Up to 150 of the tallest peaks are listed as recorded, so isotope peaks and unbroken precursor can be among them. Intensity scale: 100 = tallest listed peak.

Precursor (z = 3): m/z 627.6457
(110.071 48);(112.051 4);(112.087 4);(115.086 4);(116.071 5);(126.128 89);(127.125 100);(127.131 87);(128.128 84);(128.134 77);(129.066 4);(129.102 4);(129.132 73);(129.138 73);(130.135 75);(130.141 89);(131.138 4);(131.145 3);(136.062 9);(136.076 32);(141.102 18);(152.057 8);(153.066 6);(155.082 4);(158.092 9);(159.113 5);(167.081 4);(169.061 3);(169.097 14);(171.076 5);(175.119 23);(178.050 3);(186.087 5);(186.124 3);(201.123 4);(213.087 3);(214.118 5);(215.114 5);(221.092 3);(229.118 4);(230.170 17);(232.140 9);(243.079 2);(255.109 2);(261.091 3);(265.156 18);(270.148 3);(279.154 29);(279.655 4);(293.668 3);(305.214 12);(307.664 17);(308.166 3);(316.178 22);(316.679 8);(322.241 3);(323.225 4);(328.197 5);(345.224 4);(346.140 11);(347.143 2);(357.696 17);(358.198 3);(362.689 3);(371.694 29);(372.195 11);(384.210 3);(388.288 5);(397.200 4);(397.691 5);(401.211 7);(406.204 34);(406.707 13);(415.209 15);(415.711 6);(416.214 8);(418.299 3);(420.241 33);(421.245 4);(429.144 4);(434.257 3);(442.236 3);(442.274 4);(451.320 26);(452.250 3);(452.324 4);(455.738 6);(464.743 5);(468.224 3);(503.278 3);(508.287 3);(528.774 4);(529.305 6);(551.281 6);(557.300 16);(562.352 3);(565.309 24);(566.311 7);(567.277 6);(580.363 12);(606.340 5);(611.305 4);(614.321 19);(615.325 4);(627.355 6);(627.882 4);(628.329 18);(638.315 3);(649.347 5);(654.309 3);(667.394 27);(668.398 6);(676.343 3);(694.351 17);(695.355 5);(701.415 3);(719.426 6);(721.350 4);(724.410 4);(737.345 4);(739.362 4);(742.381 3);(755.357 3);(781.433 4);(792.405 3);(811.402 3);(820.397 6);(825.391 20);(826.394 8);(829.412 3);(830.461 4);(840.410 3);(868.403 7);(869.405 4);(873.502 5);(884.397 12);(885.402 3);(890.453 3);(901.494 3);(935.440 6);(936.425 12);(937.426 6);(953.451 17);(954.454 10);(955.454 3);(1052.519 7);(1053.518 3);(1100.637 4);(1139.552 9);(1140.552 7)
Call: [+304.2071]-DHGQSVQMEGYLGR - 0.99
Molecular formula: C73[13C]7H126N22[15N]2O26S; Share of listed intensity explained: 73%; Cleavages seen: 13 of 13; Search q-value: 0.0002; Taxon: Homo sapiens; Stretches of unproven order: none
Fragment matches:
175.119,y1
232.140,y2
345.224,y3
508.287,y4
565.309,y5
694.351,y6
825.391,y7
953.451,y8
1052.519,y9
1139.552,y10
420.241,b1
557.300,b2
279.154,b2(2+)
614.321,b3
307.664,b3(2+)
742.381,b4
371.694,b4(2+)
829.412,b5
415.209,b5(2+)
464.743,b6(2+)
528.774,b7(2+)
158.092,y1-NH3
215.114,y2-NH3
328.197,y3-NH3
676.343,y6-H2O
935.440,y8-H2O
936.425,y8-NH3
468.224,y8-H2O(2+)
654.309,y12-NH3(2+)
270.148,b2-H2O(2+)
362.689,b4-H2O(2+)
811.402,b5-H2O
406.204,b5-H2O(2+)
455.738,b6-H2O(2+)
529.305,a2
186.087,int. GQ
221.092,int. GY
243.079,int. ME-H2O
261.091,int. ME
110.071,immonium H
112.087,immonium R-NH3
136.076,immonium Y
305.214,cleaved tag
126.128,tag reporter
127.125,tag reporter
127.131,tag reporter
128.128,tag reporter
128.134,tag reporter
129.132,tag reporter
129.138,tag reporter
130.135,tag reporter
130.141,tag reporter
131.138,tag reporter
131.145,tag reporter
279.655,b2(2+) 13C
308.166,b3(2+) 13C
372.195,b4(2+) 13C
406.707,b5-H2O(2+) 13C
415.711,b5(2+) 13C
421.245,b1 13C
566.311,y5 13C
615.325,b3 13C
695.355,y6 13C
826.394,y7 13C
937.426,y8-NH3 13C
954.454,y8 13C
955.454,y8 13C2
1053.518,y9 13C
1140.552,y10 13C

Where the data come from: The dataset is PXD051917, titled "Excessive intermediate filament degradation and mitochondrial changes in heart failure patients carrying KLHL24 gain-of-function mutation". This one is from Homo sapiens. Enzyme: trypsin. Instrument: Orbitrap Exploris 480; fragmentation: HCD.